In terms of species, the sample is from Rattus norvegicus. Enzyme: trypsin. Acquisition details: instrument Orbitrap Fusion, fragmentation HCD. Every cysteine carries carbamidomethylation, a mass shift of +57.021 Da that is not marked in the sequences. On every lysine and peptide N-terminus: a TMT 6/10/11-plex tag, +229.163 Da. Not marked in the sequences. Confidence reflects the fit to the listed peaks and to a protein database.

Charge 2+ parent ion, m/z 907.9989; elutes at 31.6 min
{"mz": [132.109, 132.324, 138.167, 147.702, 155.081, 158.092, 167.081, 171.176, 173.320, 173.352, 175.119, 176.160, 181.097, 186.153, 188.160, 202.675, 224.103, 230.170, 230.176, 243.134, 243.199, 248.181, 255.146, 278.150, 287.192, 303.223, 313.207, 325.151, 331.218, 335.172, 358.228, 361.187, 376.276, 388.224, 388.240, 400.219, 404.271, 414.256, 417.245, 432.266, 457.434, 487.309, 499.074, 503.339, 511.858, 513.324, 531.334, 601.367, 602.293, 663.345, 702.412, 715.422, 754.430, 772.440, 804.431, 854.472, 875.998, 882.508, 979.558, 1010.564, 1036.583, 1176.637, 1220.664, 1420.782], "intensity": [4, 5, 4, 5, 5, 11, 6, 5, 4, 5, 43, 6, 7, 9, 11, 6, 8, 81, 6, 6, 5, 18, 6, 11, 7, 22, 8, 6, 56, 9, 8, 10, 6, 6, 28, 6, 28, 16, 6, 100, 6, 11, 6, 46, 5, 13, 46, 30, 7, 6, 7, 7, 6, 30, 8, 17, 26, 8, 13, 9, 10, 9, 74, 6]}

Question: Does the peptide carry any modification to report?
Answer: Yes, it bears oxidation on M9.

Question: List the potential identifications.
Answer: TTVPSGPPM[Oxidation]TAILER [99%]

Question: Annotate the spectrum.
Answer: 155.081 [int GP], 158.092 [y1-NH3], 175.119 [y1], 230.170 [cleaved tag], 243.134 [int LE], 303.223 [a1], 331.218 [b1], 400.219 [y3-NH3], 404.271 [a2], 414.256 [b2-H2O], 417.245 [y3], 432.266 [b2], 503.339 [a3], 513.324 [b3-H2O], 531.334 [b3], 601.367 [y5], 702.412 [y6], 715.422 [b5], 754.430 [b6-H2O], 772.440 [b6], 875.998 [precursor-CH4SO^2], 882.508 [y8-CH4SO], 979.558 [y9-CH4SO], 1036.583 [y10-CH4SO], 1220.664 [y12-CH4SO], 1420.782 [y14-CH4SO]

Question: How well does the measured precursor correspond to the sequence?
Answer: Calculated m/z: 907.9978; error: +1.2 ppm.

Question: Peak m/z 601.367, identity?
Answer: The peak at m/z 601.367 belongs to y5, i.e. the last 5 residues (AILER), charge 1+.

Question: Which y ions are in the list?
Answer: y1, y3, y5 and y6.

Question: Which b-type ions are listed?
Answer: b1, b2, b3, b5 and b6.